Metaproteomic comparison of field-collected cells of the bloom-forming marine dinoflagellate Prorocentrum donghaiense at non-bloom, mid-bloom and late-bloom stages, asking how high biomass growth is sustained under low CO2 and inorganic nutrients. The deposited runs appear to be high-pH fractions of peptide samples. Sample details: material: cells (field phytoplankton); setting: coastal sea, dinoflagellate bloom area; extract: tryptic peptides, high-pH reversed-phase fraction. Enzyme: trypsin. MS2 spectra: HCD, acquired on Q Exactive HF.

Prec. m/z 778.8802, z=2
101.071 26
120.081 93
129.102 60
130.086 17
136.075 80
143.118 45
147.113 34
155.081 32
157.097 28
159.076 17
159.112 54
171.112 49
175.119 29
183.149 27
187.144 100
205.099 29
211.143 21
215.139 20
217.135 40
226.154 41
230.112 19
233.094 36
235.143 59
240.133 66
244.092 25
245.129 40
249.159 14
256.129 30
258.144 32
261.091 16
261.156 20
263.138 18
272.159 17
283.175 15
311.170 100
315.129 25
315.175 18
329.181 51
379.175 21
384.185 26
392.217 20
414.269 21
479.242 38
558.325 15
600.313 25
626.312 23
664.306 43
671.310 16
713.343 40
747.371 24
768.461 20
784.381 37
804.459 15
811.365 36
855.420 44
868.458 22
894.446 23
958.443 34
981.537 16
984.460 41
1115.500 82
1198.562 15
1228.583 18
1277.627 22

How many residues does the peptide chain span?
16 residues long.

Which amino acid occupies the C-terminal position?
Lysine, i.e. K.

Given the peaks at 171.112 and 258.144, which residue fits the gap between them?
Gap 87.032: serine (S), residue mass 87.032.

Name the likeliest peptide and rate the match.
GLSAIMEAASFSSASK (high, 90%)

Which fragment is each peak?
- 311.170: b4-H2O
- 120.081: Imm-F
- 1115.500: y11
- 240.133: b3-H2O
- 129.102: y1-H2O
- 329.181: b4
- 171.112: b2
- 143.118: a2
- 855.420: y9
- 984.460: y10
- 713.343: y7
- 479.242: y5
- 784.381: y8
- 147.113: y1
- 258.144: b3
- 384.185: y8-NH3^2+
- 626.312: y6
- 392.217: y4
- 230.112: AAS internal
- 1228.583: y12
- 130.086: y1-NH3
- 272.159: LSA internal

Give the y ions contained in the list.
y1, y4, y5, y6, y7, y8, y9, y10, y11 and y12.